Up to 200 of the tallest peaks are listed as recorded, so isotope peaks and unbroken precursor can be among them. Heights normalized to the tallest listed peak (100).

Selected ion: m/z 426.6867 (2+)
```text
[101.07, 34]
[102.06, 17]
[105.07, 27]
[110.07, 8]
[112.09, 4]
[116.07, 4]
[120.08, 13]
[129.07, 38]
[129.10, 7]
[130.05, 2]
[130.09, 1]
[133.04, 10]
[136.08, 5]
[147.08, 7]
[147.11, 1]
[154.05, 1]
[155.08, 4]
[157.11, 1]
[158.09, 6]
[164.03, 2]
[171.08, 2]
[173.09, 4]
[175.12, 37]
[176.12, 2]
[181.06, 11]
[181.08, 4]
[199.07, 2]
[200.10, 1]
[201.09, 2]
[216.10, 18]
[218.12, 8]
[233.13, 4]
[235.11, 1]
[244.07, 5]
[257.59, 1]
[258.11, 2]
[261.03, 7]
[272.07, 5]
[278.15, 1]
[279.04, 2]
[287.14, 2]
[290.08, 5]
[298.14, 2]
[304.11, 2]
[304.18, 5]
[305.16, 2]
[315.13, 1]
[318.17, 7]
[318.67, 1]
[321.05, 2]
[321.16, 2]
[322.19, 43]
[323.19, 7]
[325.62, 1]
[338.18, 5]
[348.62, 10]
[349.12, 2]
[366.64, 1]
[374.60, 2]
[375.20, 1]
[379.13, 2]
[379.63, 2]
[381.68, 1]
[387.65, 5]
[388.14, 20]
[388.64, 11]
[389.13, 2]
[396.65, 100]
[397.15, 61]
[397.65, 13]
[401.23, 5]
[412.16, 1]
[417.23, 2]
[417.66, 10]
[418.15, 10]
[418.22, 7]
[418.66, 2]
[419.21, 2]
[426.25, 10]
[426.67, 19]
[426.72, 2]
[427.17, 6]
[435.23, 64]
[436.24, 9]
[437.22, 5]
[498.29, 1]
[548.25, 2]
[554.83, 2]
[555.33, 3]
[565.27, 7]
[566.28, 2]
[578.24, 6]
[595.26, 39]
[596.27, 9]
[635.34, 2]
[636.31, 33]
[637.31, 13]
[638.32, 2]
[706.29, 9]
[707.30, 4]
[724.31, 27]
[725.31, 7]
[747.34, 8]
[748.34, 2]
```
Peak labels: y1 at 175.12 | y2 at 338.18 | y3 at 435.23 | y4 at 595.26 | y4++ at 298.14 | y5 at 724.31 | b2 at 129.07 | b3 at 258.11 | y1-H2O at 157.11 | y1-NH3 at 158.09 | y2-NH3 at 321.16 | y3-H2O at 417.23 | y4-NH3 at 578.24 | a2 at 101.07 | imm(E) at 102.06 | imm(R-NH3) at 112.09 | imm(C(cam)) at 133.04 | imm(Y) at 136.08 | y1 M+1 at 176.12 | y3 M+1 at 436.24 | y4 M+1 at 596.27 | y5 M+1 at 725.31
Candidate: GAEC(cam)PYR
Confidence: firm
Modified residues: carbamidomethylation on C4; Matched intensity: 34%; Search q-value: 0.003; Stretches of unproven order: G1-A2

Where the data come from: Digestion: trypsin. MS/MS acquired on Q Exactive.